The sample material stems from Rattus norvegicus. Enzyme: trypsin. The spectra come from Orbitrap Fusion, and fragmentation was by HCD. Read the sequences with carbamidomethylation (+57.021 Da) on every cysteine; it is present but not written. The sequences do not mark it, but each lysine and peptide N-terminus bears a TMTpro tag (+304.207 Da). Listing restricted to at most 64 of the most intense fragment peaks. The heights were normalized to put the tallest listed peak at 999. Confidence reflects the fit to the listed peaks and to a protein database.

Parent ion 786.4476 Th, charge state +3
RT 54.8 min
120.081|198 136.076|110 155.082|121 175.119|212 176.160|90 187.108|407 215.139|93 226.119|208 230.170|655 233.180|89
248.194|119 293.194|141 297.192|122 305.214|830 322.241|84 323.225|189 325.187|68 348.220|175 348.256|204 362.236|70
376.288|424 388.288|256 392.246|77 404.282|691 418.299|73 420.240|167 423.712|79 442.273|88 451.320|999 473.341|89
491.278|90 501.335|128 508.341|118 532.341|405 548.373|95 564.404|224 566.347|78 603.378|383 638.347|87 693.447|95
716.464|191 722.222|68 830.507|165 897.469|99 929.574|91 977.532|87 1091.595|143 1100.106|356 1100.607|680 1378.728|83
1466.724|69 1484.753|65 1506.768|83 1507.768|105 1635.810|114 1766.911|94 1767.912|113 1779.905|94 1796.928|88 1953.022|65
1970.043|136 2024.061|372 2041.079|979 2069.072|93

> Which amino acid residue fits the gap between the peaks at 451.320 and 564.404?
Observed 113.084, residue mass 113.084, matched to leucine or isoleucine (L/I).

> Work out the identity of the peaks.
451.320 -> y1 | 564.404 -> y2 | 693.447 -> y3 | 977.532 -> y14++ | 404.282 -> b1 | 532.341 -> b2 | 603.378 -> b3 | 716.464 -> b4 | 830.507 -> b5 | 929.574 -> b6 | 897.469 -> b13++ | 376.288 -> a1 | 120.081 -> imm(F) | 305.214 -> cleaved tag

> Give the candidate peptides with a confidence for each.
#1 VQAINVSSRFEEEIK (99%)

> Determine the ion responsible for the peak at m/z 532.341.
mz=532.341; ion=b2; description=the first 2 residues (VQ), charge 1+